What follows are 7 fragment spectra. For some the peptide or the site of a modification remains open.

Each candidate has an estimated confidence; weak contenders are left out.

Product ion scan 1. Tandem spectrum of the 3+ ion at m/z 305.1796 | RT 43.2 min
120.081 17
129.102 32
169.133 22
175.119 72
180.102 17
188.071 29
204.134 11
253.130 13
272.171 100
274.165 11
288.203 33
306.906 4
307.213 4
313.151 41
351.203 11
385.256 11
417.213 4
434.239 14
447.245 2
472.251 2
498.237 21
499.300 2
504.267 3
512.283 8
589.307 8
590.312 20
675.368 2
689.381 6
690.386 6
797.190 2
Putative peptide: unidentified

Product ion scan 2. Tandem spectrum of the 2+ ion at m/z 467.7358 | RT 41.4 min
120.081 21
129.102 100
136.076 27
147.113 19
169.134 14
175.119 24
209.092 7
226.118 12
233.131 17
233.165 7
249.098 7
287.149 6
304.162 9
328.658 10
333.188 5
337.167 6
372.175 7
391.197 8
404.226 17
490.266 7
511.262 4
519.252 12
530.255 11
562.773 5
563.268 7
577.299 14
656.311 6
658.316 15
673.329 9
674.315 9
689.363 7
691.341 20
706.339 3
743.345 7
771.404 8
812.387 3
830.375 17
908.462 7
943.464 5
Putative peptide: unknown

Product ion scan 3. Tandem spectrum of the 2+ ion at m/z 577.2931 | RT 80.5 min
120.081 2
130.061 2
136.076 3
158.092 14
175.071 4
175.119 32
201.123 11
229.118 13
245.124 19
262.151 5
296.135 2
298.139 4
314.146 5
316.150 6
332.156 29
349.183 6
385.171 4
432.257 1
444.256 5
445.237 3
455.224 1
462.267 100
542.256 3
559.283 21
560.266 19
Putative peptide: M[+15.9949]RQPYLSSR
Confidence in the match: possible
Competing matches: n/a
Peak annotations:
  175.119 y1
  262.151 y2
  349.183 y3
  462.267 y4
  158.092 y1-NH3
  245.124 y2-NH3
  332.156 y3-NH3
  444.256 y4-H2O
  445.237 y4-NH3
  175.071 int(SS)
  201.123 int(LS)
  136.076 Imm-Y

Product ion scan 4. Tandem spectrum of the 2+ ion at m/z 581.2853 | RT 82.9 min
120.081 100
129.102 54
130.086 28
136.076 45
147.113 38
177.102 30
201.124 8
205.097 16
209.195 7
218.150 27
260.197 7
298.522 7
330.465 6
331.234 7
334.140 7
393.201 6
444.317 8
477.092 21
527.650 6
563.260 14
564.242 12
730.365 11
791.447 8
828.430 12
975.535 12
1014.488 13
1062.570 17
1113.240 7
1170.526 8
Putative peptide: none found

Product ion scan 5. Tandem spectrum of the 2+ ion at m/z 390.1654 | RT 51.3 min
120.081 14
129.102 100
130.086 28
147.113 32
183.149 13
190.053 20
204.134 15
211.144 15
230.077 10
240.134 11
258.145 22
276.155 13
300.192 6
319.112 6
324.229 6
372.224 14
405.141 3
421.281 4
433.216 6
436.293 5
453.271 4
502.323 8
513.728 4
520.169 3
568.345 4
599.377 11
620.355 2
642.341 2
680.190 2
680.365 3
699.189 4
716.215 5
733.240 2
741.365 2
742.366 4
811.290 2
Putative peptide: [+42.0106]-M[+15.9949]EAGEGK
Confidence in the match: possible
Competing matches: n/a
Peak annotations:
  147.113 y1
  204.134 y2
  190.053 b1
  129.102 y1-H2O
  130.086 y1-NH3

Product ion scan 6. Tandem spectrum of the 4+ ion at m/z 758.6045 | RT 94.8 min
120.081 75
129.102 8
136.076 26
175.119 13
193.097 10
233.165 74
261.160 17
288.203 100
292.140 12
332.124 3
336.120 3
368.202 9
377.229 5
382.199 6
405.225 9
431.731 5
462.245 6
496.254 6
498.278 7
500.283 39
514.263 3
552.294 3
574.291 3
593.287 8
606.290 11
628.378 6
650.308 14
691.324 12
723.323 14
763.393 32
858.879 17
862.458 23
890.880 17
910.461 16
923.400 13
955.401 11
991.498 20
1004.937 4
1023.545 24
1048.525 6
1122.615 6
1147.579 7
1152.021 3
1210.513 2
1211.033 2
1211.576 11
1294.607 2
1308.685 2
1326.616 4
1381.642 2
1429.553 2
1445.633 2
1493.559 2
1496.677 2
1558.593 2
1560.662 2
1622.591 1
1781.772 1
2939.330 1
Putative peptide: FLPGHLGMGLVEGYDSM[+15.9949]GYEM[+15.9949]SKPDLR
Confidence in the match: confident
Competing matches: n/a
Chemical formula: C133H203N33O42S3
Theoretical neutral mass: 3030.3926 Da
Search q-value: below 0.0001
Peak annotations:
  175.119 y1
  288.203 y2
  500.283 y4
  628.378 y5
  431.731 y7++
  1211.576 y10
  606.290 y10++
  1445.633 y12
  723.323 y12++
  1560.662 y13
  890.880 y15++
  955.401 y16++
  1004.937 y17++
  261.160 b2
  552.294 b5
  910.461 b9
  1023.545 b10
  1122.615 b11
  1308.685 b13
  1147.579 y10-CH4SO
  574.291 y10-CH4SO++
  1294.607 y11-CH4SO
  1381.642 y12-CH4SO
  691.324 y12-CH4SO++
  1496.677 y13-CH4SO
  858.879 y15-CH4SO++
  923.400 y16-CH4SO++
  233.165 a2
  292.140 int(PGH)
  336.120 int(GYD)
  405.225 int(LPGH)
  462.245 int(PGHLG)
  593.287 int(PGHLGM)
  120.081 Imm-F
  136.076 Imm-Y

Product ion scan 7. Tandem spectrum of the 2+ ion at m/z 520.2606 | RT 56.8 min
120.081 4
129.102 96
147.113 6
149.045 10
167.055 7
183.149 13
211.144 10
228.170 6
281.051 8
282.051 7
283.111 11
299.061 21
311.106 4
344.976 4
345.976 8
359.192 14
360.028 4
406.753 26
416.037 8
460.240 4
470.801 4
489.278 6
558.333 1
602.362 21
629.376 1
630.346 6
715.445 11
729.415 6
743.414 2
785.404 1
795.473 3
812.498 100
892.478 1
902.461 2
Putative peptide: M[+15.9949]YVGLTPDK
Confidence in the match: probable
Competing matches: n/a
Chemical formula: C46H74N10O15S
Theoretical neutral mass: 1038.5056 Da
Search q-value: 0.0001
Peak annotations:
  147.113 y1
  359.192 y3
  460.240 y4
  630.346 y6
  729.415 y7
  892.478 y8
  311.106 b2
  129.102 y1-H2O
  283.111 a2

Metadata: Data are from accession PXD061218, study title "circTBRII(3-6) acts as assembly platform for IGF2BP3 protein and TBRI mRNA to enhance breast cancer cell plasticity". Sample origin: Homo sapiens. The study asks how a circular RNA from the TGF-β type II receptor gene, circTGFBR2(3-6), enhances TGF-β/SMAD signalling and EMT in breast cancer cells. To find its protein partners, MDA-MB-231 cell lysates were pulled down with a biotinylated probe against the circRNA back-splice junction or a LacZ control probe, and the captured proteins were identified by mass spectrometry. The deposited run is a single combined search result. RNA pull-down with biotinylated probes and streptavidin beads from MDA-MB-231 lysate; on-bead trypsin digestion; nano C18 LC-MS/MS (120 min gradient) on Orbitrap Exploris 480, data-dependent top 20 HCD. Recorded for this sample: strain: MDA-MB-231; material: cell lysate; extract: RNA pull-down with biotinylated antisense probe, on-bead tryptic digest. Proteins were digested with trypsin. Measured on Orbitrap Exploris 480 (HCD).